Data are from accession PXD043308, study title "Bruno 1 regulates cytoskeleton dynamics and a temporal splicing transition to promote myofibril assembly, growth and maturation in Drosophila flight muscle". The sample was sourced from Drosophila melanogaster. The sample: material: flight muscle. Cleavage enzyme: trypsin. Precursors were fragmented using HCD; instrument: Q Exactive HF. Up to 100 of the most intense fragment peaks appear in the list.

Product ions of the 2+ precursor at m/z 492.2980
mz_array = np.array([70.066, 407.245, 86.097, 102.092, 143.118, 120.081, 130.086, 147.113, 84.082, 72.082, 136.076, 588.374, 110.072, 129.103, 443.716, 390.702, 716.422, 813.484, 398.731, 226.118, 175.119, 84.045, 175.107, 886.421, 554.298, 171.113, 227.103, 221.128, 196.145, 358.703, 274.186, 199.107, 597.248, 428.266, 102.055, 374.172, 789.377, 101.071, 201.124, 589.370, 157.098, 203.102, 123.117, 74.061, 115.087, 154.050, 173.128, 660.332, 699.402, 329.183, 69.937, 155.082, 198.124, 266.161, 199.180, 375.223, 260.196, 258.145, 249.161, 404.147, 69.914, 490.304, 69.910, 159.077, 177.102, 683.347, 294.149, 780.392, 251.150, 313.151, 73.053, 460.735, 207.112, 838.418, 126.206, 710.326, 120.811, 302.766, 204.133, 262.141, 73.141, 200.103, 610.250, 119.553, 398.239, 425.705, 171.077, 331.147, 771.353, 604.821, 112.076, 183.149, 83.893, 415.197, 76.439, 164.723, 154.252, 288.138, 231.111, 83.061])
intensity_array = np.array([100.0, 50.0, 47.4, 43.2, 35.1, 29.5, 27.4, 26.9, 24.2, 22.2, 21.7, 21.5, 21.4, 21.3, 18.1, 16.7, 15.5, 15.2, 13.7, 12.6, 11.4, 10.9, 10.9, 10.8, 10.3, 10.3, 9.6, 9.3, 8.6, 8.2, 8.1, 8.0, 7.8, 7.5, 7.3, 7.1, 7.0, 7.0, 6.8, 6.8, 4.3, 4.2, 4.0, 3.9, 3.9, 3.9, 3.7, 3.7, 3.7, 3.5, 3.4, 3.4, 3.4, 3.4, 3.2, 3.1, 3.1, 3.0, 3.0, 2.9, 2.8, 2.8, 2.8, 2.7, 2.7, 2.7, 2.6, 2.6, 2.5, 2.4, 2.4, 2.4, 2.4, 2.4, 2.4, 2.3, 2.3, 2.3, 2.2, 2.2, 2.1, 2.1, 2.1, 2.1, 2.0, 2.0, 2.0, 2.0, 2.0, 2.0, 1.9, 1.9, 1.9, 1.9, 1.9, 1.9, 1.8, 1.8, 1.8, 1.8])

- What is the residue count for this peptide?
  It has 9 residues.

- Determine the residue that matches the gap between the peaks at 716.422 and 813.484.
  Difference 97.062, in line with proline (P) (residue mass 97.053).

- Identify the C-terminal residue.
  Lysine (K)

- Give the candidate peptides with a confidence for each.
  AVPQSIQLK
Assignment confidence: fairly confident, 95%
Competing matches: n/a

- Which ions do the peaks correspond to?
  imm. P 70.066, imm. V 72.082, imm. Q-NH3 84.045, imm. K-NH3 84.082, imm. L/I 86.097, imm. Q 101.071, y1-H2O 129.103, y1-NH3 130.086, a2 143.118, y1 147.113, b2 171.113, internal SI-CO 173.128, internal PQ-CO 198.124, internal SI 201.124, internal PQ 226.118, y2 260.196, internal PQS 313.151, internal QSI 329.183, y7-H2O 2+ 398.239, y7-NH3 2+ 398.731, y7 2+ 407.245, y5 588.374, y6-NH3 699.402, y6 716.422, y7 813.484

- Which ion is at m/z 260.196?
  What appears at m/z 260.196 is y2, namely the last 2 residues (LK), charge 1+.

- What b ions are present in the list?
  b2.

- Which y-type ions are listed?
  y1, y2, y5, y6 and y7.

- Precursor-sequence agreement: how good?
  Computed m/z 492.2978, giving +0.3 ppm error.